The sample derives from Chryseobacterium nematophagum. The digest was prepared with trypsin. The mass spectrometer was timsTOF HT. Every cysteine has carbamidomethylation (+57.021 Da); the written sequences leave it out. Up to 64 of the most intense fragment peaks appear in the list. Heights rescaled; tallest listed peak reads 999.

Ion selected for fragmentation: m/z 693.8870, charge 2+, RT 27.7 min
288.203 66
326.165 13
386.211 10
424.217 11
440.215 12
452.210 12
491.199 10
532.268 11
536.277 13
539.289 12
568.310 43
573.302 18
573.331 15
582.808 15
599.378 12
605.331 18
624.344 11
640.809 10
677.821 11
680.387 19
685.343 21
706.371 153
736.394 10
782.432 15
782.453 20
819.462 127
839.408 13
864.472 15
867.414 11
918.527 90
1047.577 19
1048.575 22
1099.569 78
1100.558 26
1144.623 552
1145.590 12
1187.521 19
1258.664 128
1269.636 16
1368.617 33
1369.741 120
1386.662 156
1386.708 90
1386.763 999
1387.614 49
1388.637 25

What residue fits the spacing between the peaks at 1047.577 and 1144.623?
Gap of 97.046 observed, consistent with residue mass 97.053 for proline (P).

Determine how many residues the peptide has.
It contains 12 residues.

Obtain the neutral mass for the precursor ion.
1385.759 Da = 2 × (m/z − 1.00728).

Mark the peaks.
288.203	y2
386.211	y3-NH3
440.215	NPEV internal
452.210	b4-NH3
568.310	b5
605.331	y5
706.371	y6
782.432	b7
819.462	y7
918.527	y8
1047.577	y9
1048.575	y9 M+1
1099.569	b10
1144.623	y10
1258.664	y11
1386.763	p

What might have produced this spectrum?
1. KNPEVITTTDIR	99%

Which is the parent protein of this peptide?
Bifunctional NAD pyrophosphatase/5'-nucleotidase (D1632_15835, A0A3M7L8C7), residues 234 to 245.

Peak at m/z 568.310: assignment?
Peak at m/z 568.310, assigned b5: the first 5 residues (KNPEV), charge 1+.

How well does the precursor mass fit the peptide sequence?
The expected m/z is 693.8830, making the error +5.8 ppm.